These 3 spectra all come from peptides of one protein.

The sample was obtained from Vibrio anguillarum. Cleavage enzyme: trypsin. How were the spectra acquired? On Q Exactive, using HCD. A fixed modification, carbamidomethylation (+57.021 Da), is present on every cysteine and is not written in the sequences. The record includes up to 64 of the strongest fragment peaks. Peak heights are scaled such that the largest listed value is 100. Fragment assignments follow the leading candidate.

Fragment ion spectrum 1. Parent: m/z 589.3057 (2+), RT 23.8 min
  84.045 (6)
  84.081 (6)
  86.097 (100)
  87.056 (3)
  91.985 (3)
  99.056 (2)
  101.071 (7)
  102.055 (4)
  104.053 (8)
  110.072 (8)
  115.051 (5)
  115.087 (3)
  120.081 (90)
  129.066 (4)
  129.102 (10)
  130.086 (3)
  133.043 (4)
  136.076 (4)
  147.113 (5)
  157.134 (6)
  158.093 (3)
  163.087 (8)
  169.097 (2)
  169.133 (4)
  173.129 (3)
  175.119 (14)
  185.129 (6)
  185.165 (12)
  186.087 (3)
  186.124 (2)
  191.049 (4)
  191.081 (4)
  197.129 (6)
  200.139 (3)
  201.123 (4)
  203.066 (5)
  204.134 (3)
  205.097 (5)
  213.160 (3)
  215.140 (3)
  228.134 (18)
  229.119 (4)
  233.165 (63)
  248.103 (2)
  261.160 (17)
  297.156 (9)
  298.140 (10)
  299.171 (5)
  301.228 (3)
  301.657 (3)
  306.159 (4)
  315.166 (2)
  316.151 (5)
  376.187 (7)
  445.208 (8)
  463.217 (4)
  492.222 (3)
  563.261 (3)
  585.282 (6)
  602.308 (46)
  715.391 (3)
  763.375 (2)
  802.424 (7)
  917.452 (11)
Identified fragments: 175.119 (y1 +R), 306.159 (y2 +M), 602.308 (y5 +PAQ), 301.657 (y5++), 715.391 (y6 +I), 802.424 (y7 +S), 917.452 (y8 +D), 261.160 (b2 +FI), 376.187 (b3 +D), 463.217 (b4 +S), 158.093 (y1-NH3), 585.282 (y5-NH3), 445.208 (b4-H2O), 233.165 (a2), 169.097 (PA internal), 173.129 (SI-CO internal), 201.123 (SI internal), 203.066 (DS internal), 229.119 (ID internal), 297.156 (PAQ internal), 298.140 (IDS-H2O internal), 316.151 (IDS internal), 84.045 (immonium Q-NH3), 86.097 (immonium L/I), 101.071 (immonium Q), 104.053 (immonium M), 120.081 (immonium F)
Likeliest peptide: FIDSIPAQMR
Conf.: almost certain, 99%

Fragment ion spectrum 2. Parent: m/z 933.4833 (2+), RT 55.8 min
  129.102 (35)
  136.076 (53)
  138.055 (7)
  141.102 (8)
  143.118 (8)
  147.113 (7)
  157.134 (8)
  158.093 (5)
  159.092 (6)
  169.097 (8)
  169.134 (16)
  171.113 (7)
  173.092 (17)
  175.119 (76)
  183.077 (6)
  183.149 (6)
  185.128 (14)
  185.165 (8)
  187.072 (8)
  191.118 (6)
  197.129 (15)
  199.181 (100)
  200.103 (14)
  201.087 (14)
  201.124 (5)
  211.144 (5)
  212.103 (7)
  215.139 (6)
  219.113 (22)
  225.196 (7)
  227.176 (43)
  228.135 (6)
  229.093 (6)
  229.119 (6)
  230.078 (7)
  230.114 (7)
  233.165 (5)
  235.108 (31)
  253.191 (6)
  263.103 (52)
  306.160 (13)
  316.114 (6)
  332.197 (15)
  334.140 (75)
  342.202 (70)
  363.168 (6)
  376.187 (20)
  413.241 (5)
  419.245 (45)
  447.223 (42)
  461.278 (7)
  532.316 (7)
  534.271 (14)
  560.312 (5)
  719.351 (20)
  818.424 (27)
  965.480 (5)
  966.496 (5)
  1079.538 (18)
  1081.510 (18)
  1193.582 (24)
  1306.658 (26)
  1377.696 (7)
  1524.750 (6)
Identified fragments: 175.119 (y1 +R), 306.160 (y2 +M), 419.245 (y3 +L), 534.271 (y4 +D), 719.351 (y6 +NA), 818.424 (y7 +V), 965.480 (y8 +F), 1079.538 (y9 +N), 1193.582 (y10 +N), 1306.658 (y11 +L), 1377.696 (y12 +A), 227.176 (b2 +LI), 342.202 (b3 +D), 560.312 (b5 +FA), 158.093 (y1-NH3), 199.181 (a2), 532.316 (a5), 157.134 (AL-CO internal), 185.128 (AL internal), 187.072 (AD internal), 191.118 (FA-CO internal), 201.124 (ID-CO internal), 219.113 (FA internal), 228.135 (LN internal), 229.093 (NN internal), 229.119 (ID internal), 235.108 (DF-CO internal), 263.103 (DF internal), 332.197 (FAL internal), 334.140 (DFA internal), 376.187 (IDF internal), 447.223 (IDFA internal)
Likeliest peptide: LIDFALNNFVNADLMR
Conf.: almost certain, 99%

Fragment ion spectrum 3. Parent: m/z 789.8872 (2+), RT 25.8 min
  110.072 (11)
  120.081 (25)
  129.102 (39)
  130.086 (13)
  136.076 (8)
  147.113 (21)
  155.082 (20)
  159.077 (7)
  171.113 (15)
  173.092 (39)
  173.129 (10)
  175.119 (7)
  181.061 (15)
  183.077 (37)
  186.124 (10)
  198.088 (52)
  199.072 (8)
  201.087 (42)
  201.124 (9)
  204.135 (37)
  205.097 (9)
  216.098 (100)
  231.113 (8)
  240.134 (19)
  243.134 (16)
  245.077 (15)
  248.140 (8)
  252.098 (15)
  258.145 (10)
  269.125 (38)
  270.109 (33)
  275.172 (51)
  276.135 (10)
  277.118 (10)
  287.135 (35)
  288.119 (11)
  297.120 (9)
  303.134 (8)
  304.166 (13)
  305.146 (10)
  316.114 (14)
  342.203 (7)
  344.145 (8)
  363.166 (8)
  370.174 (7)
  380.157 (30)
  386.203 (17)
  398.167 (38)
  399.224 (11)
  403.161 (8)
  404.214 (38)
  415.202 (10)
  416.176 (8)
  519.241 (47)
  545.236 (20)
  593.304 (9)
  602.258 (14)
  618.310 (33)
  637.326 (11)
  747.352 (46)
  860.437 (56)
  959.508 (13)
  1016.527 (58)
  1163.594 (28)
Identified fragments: 147.113 (y1 +K), 204.135 (y2 +G), 275.172 (y3 +A), 404.214 (y4 +E), 519.241 (y5 +D), 618.310 (y6 +V), 747.352 (y7 +E), 860.437 (y8 +I), 959.508 (y9 +V), 1016.527 (y10 +G), 1163.594 (y11 +F), 201.087 (b2 +EA), 288.119 (b3 +S), 416.176 (b4 +Q), 129.102 (y1-H2O), 130.086 (y1-NH3), 186.124 (y2-H2O), 258.145 (y3-NH3), 386.203 (y4-H2O), 637.326 (y12-H2O++), 183.077 (b2-H2O), 270.109 (b3-H2O), 398.167 (b4-H2O), 545.236 (b5-H2O), 602.258 (b6-H2O), 173.092 (a2), 159.077 (AS internal), 198.088 (SQ-H2O internal), 205.097 (FG internal), 216.098 (SQ internal), 243.134 (IE internal), 245.077 (DE internal), 248.140 (QF-CO internal), 269.125 (ASQ-H2O internal), 276.135 (QF internal), 287.135 (ASQ internal), 304.166 (FGV internal), 316.114 (DEA internal), 342.203 (VIE internal), 344.145 (EVD internal), 363.166 (SQF internal), 399.224 (GVIE internal), 120.081 (immonium F)
Likeliest peptide: EASQFGVIEVDEAGK
Conf.: almost certain, 99%

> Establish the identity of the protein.
Glucose-1-phosphate adenylyltransferase (glgC, A0AAW4B7B9).

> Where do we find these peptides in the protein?
LIDFALNNFVNADLMR (37-52), FIDSIPAQMR (81-90), EASQFGVIEVDEAGK (156-170).

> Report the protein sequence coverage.
41/405 residues (10%).